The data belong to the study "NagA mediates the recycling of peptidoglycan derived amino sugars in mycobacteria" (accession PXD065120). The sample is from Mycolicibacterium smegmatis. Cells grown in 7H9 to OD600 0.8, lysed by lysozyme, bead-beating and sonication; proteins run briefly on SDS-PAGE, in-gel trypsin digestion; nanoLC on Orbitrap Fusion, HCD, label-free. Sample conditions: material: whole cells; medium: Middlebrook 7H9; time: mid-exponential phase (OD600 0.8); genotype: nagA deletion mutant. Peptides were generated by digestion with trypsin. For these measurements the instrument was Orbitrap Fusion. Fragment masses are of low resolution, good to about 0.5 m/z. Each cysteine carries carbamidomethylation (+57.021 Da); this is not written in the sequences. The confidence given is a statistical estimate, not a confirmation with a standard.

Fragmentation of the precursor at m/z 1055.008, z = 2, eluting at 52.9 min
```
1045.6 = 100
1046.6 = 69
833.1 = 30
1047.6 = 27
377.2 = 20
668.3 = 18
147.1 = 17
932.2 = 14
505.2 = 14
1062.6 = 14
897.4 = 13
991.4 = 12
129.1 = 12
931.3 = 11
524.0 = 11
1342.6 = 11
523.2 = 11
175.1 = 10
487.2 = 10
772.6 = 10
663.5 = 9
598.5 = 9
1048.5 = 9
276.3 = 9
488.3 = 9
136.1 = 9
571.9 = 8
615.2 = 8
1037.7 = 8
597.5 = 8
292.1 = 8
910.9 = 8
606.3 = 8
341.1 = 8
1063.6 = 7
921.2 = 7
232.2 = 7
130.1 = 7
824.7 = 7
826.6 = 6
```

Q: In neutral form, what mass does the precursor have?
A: In daltons, 2108.001, from (m/z − 1.00728) × 2.

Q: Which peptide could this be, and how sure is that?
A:
1. EEADVRNQAESLVYQTEK - 0.99

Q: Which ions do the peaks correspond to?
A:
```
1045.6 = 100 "p-18^2+"
1046.6 = 69 "n/a"
833.1 = 30 "y14^2+"
1047.6 = 27 "n/a"
377.2 = 20 "y3"
668.3 = 18 "y5"
147.1 = 17 "y1"
932.2 = 14 "n/a"
505.2 = 14 "y4"
1062.6 = 14 "n/a"
897.4 = 13 "n/a"
991.4 = 12 "n/a"
129.1 = 12 "y1-18"
931.3 = 11 "n/a"
524.0 = 11 "n/a"
1342.6 = 11 "b12"
523.2 = 11 "n/a"
175.1 = 10 "n/a"
487.2 = 10 "y4-18"
772.6 = 10 "n/a"
663.5 = 9 "n/a"
598.5 = 9 "n/a"
1048.5 = 9 "n/a"
276.3 = 9 "y2"
488.3 = 9 "n/a"
136.1 = 9 "Imm-Y"
571.9 = 8 "b10^2+"
615.2 = 8 "b11^2+"
1037.7 = 8 "n/a"
597.5 = 8 "n/a"
292.1 = 8 "n/a"
910.9 = 8 "n/a"
606.3 = 8 "b11-18^2+"
341.1 = 8 "n/a"
1063.6 = 7 "n/a"
921.2 = 7 "n/a"
232.2 = 7 "n/a"
130.1 = 7 "n/a"
824.7 = 7 "n/a"
826.6 = 6 "n/a"
```